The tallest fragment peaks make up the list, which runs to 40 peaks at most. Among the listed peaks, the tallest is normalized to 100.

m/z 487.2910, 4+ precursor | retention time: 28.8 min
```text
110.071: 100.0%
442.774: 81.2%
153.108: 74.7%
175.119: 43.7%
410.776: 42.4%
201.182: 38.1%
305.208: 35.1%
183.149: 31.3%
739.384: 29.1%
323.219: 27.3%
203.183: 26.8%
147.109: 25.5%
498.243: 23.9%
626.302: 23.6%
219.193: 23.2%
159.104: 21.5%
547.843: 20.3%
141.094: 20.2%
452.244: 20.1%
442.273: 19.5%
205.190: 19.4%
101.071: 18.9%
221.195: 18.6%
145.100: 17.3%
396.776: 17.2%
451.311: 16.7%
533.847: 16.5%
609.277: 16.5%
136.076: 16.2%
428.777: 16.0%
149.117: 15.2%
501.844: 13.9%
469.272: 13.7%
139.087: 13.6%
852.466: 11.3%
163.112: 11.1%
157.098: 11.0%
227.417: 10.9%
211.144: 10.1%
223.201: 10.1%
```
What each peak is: 175.12 = y1, 498.24 = y4, 626.30 = y5, 739.38 = y6, 852.47 = y7, 452.24 = b1, 442.77 = b2(2+), 547.84 = b4(2+), 609.28 = y5-NH3, 101.07 = imm(Q), 110.07 = imm(H)
Top candidate: (itraq8)-M(ox)K(itraq8)PILLQGHER
Estimated confidence: 0.99
Mods: an iTRAQ 8-plex tag on the N-terminus, oxidation on M1 and an iTRAQ 8-plex tag on K2
Elemental formula: C72[13C]14H148N24[15N]2O22S
Error: -2.2 ppm
Matched intensity: 38%
Taxon: Capra hircus
Precursor neutral mass: 1945.135 Da
Stretches of unproven order: P3-I4, G8-E10

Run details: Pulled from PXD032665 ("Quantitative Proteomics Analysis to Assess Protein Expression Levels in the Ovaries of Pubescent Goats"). This one is from Capra hircus. Sample details: strain: Anhui white goat; material: ovary; itraq mix: prepubertal and pubertal ovaries. Digest: trypsin. Instrument of acquisition: Q Exactive HF.